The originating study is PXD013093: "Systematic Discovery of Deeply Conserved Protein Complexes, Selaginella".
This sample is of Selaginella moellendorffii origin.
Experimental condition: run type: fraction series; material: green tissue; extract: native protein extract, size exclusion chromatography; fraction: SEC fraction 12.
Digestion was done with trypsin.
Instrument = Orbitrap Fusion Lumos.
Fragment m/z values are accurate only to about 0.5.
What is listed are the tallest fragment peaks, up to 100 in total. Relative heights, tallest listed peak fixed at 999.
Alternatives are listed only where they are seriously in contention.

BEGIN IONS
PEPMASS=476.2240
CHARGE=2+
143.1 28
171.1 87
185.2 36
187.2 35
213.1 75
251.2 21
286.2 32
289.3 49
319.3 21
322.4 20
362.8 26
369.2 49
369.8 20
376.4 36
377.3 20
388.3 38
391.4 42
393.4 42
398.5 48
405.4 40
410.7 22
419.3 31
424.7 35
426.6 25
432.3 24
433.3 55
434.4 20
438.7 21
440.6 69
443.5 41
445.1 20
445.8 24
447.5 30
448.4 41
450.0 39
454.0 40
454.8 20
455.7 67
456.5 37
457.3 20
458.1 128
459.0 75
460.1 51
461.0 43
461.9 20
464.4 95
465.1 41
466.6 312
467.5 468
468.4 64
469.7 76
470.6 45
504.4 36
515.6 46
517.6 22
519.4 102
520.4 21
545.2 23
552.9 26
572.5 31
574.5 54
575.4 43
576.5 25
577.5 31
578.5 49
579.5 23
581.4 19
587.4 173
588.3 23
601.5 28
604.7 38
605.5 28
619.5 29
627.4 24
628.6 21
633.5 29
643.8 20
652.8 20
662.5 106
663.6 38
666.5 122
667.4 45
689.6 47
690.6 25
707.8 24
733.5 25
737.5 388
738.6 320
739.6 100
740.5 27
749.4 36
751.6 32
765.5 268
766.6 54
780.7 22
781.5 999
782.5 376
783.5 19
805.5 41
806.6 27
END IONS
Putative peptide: AVDFAEGDK (very strong, 99%)
PTMs: none
Chemical formula: C41H62N10O16
Theoretical neutral mass: 950.4345 Da
Precursor error: -1.1 ppm
Matched intensity: 38%
Backbone bonds with an ion: 6 of 8
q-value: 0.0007
Species: Selaginella moellendorffii
Measured neutral mass: 950.433 Da
Assigned peaks:
ion	m/z
y3	319.3
y4	448.4
y5	519.4
y6	666.5
y7	781.5
b2	171.1
b3	286.2
b4	433.3
b5	504.4
b6	633.5
b8	805.5
a7	662.5
prec-H2O(2+)	467.5
b4 M+1	434.4
y5 M+1	520.4
y6 M+1	667.4
y7 M+1	782.5
b8 M+1	806.6